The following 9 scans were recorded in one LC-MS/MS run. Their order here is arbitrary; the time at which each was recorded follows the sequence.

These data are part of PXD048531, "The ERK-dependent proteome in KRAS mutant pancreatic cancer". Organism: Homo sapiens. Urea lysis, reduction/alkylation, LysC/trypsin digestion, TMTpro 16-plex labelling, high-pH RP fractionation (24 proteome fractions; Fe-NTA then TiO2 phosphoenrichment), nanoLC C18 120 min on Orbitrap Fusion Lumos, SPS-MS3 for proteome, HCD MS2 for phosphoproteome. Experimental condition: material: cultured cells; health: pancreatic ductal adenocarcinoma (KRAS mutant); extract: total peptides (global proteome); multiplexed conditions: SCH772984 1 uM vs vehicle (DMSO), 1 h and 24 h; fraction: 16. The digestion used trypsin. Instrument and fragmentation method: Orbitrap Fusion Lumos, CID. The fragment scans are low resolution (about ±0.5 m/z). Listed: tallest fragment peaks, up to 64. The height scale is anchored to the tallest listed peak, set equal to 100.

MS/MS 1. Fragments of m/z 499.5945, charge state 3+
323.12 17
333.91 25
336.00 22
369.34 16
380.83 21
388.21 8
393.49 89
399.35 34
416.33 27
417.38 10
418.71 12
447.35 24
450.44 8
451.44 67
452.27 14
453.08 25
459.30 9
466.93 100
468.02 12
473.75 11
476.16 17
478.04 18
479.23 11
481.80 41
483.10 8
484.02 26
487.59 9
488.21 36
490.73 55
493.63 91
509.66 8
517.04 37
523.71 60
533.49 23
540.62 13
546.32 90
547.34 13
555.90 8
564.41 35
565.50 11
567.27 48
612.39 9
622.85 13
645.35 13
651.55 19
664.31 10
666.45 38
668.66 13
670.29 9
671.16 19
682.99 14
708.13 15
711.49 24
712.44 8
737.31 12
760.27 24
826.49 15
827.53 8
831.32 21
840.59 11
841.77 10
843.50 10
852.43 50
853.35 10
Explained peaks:
  323.12 y5++
  380.83 y6++
  399.35 y3
  416.33 y7++
  493.63 precursor-H2O+++
  546.32 y4
  547.34 y4 M+1
  567.27 b2
  645.35 y5
  666.45 b3
  737.31 b4
  760.27 y6
  831.32 y7
  852.43 b5
  853.35 b5 M+1
Leading candidate: [+304.2071]-MMVADVFSHR (0.99)
RT: 69.0 min

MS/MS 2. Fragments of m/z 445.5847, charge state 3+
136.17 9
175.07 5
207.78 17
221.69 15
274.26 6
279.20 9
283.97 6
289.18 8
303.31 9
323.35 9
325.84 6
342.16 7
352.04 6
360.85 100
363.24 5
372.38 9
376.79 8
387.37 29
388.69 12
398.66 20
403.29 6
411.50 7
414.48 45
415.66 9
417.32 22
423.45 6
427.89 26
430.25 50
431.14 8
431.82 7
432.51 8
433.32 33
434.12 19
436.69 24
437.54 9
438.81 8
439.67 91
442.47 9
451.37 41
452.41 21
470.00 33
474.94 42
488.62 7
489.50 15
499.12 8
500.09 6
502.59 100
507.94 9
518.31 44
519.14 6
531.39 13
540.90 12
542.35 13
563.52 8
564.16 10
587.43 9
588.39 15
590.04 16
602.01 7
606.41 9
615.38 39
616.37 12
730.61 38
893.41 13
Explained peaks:
  136.17 imm Y
  175.07 y1
  221.69 b1++
  274.26 y2
  303.31 b2++
  360.85 b3++
  387.37 y3
  414.48 a1
  417.32 b4++
  439.67 precursor-H2O+++
  442.47 b1
  474.94 b5++
  502.59 y4
  531.39 b6++
  587.43 b2-H2O
  615.38 y5
  616.37 y5 M+1
  730.61 y6
  893.41 y7
Leading candidate: [+304.2071]-HYDLDLVR (0.99)
RT: 50.2 min

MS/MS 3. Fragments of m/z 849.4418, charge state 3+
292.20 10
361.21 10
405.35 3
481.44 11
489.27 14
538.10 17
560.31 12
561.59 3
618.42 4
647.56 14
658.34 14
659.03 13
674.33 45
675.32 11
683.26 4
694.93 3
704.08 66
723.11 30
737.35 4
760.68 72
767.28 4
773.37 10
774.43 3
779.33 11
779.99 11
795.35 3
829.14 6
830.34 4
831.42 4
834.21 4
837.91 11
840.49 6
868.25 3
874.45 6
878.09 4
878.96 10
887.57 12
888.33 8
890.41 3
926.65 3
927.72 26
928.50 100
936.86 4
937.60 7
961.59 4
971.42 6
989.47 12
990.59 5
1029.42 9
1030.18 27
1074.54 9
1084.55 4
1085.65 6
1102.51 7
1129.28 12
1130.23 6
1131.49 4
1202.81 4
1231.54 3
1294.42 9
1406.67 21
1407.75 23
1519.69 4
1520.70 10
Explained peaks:
  361.21 y3
  481.44 b6++
  489.27 y4
  560.31 y5
  658.34 b9++
  674.33 y6
  675.32 y6 M+1
  723.11 b10++
  737.35 y13++
  773.37 y7
  774.43 y7 M+1
  779.33 b11++
  829.14 y15++
  874.45 y8
  878.96 b13-H2O++ or b13-NH3++
  887.57 b13++
  890.41 b5
  961.59 b6
  971.42 y9-H2O
  989.47 y9
  990.59 y9 M+1
  1029.42 b16++
  1074.54 b7
  1102.51 y10
  1129.28 b18++
  1231.54 y11
Leading candidate: [+304.2071]-MDPLEAIQLELDTVNAQADR (0.99)
RT: 110.9 min

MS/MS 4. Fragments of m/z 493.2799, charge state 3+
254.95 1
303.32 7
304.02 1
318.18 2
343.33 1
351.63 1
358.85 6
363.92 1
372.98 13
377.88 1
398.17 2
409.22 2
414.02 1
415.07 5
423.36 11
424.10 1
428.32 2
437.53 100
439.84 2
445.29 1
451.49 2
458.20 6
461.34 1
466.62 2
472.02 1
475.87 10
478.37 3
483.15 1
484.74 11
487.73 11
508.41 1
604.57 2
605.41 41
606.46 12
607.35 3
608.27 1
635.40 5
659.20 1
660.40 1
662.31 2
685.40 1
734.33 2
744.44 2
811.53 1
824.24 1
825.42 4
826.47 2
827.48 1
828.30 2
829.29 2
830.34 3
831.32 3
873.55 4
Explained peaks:
  303.32 y3++
  372.98 b4++
  437.53 b5++
  487.73 precursor-H2O+++
  605.41 y3
  606.46 y3 M+1
  744.44 b4
  873.55 b5
Leading candidate: [+304.2071]-TNSHEPGK[+304.2071] (0.95)
RT: 13.3 min

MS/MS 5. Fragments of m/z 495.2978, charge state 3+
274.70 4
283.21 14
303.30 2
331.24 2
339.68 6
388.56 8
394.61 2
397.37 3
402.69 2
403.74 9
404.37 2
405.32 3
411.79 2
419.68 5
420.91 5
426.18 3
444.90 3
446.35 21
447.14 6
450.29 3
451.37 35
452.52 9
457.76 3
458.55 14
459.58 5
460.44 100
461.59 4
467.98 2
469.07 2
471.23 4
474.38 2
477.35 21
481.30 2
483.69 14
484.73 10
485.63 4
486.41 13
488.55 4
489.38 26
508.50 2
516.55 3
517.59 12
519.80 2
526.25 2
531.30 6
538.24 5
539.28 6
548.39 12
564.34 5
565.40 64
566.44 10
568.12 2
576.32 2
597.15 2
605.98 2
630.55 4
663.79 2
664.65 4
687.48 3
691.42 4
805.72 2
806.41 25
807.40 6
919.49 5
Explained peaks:
  283.21 y2++
  397.37 y4++
  403.74 b4++
  451.37 y1
  452.52 y1 M+1
  460.44 b5++
  477.35 y5++
  489.38 precursor-H2O+++
  517.59 b6++
  531.30 b2
  548.39 y2-NH3
  565.40 y2
  566.44 y2 M+1
  691.42 b3
  806.41 b4
  807.40 b4 M+1
  919.49 b5
Leading candidate: [+304.2071]-LLC[+57.0215]DINK[+304.2071] (0.98)
RT: 72.2 min

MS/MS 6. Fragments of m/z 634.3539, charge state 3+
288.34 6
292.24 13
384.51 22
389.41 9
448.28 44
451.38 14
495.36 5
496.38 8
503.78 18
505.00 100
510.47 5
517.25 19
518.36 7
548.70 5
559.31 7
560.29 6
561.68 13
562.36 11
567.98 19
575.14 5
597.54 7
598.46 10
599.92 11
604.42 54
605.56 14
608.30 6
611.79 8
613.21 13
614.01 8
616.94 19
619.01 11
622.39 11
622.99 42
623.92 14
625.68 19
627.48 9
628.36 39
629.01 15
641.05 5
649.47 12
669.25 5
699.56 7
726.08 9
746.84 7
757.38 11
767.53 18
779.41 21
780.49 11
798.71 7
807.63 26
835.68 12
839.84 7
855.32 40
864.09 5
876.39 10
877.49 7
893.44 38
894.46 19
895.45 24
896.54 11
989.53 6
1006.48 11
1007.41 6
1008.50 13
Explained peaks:
  448.28 b5++
  503.78 y8++
  505.00 b6++
  517.25 y4
  518.36 y4 M+1
  567.98 y9++
  604.42 b3
  605.56 b3 M+1
  628.36 precursor-H2O+++
  649.47 y10++
  757.38 b10++
  767.53 b4
  779.41 y6
  780.49 y6 M+1
  807.63 b11++
  864.09 b12++
  876.39 y7-NH3
  893.44 y7
  894.46 y7 M+1
  895.45 b5
  896.54 b5 M+1
  1006.48 y8
  1007.41 y8 M+1
  1008.50 b6
Leading candidate: [+304.2071]-SLVYQLNFDQTLR (0.99)
RT: 100.2 min

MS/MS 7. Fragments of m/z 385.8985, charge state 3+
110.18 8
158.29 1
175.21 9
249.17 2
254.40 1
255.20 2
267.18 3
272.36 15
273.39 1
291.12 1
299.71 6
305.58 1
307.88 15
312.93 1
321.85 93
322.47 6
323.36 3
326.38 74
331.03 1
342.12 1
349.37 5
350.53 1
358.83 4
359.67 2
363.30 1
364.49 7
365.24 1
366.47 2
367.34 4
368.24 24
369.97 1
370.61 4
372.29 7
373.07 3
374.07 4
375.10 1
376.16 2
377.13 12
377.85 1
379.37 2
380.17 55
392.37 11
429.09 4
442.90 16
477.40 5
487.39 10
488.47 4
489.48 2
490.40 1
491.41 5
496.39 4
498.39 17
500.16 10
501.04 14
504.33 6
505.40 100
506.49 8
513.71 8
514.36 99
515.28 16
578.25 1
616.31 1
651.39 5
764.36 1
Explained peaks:
  110.18 imm H
  175.21 y1
  272.36 y2
  321.85 b3++
  326.38 y5++
  367.34 y3-H2O
  368.24 y3-NH3
  380.17 precursor-H2O+++
  392.37 b1
  442.90 b5++
  477.40 a2
  487.39 b2-H2O
  488.47 b2-H2O M+1
  491.41 b6++
  496.39 y4-H2O
  505.40 b2
  506.49 b2 M+1
  514.36 y4
  515.28 y4 M+1
  651.39 y5
Leading candidate: [+304.2071]-SIHEIPR (0.98)
RT: 22.2 min

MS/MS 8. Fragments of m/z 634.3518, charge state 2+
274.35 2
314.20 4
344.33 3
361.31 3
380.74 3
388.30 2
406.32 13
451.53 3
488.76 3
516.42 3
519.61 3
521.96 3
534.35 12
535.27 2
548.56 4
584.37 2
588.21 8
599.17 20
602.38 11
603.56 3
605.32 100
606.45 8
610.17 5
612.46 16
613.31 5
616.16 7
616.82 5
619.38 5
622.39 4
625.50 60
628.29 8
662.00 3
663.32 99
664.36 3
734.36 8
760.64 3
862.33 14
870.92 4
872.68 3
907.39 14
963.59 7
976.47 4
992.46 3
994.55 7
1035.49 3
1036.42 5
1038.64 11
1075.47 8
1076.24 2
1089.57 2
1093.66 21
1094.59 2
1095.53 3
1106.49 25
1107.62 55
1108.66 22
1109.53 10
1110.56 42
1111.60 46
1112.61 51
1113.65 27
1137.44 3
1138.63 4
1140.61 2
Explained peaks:
  274.35 y2
  361.31 y3
  406.32 b1
  516.42 b2-H2O
  534.35 b2
  535.27 b2 M+1
  588.21 y5-NH3
  605.32 y5
  606.45 y5 M+1
  625.50 precursor-H2O++
  663.32 b3
  664.36 b3 M+1
  734.36 y6
  862.33 y7
  907.39 b5
  976.47 b6-H2O
  994.55 b6
  1075.47 b7-H2O
  1093.66 b7
  1094.59 b7 M+1
Leading candidate: [+304.2071]-TQEPFSVR (0.99)
RT: 40.6 min

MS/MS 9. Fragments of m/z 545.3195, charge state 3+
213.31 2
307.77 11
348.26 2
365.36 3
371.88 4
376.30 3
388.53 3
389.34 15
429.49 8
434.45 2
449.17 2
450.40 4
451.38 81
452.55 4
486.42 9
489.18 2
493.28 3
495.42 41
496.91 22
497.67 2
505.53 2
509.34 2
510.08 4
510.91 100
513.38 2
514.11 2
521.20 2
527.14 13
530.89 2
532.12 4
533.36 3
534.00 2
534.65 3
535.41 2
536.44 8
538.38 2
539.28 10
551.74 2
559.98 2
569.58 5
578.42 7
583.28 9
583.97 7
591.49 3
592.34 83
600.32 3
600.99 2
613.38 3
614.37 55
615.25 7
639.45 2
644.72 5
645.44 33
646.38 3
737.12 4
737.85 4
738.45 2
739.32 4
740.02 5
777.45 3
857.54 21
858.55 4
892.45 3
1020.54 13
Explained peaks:
  307.77 y2++
  371.88 b4++
  389.34 y3++
  429.49 b5++
  451.38 y1
  452.55 y1 M+1
  486.42 y5-H2O++
  495.42 y5++
  510.91 b6++
  539.28 precursor-H2O+++
  583.28 b7-H2O++
  592.34 b7++
  614.37 y2
  615.25 y2 M+1
  645.44 b3
  646.38 b3 M+1
  777.45 y3
  857.54 b5
  858.55 b5 M+1
  892.45 y4
  1020.54 b6
Leading candidate: [+304.2071]-LNLPDYYK[+304.2071] (0.99)
RT: 83.4 min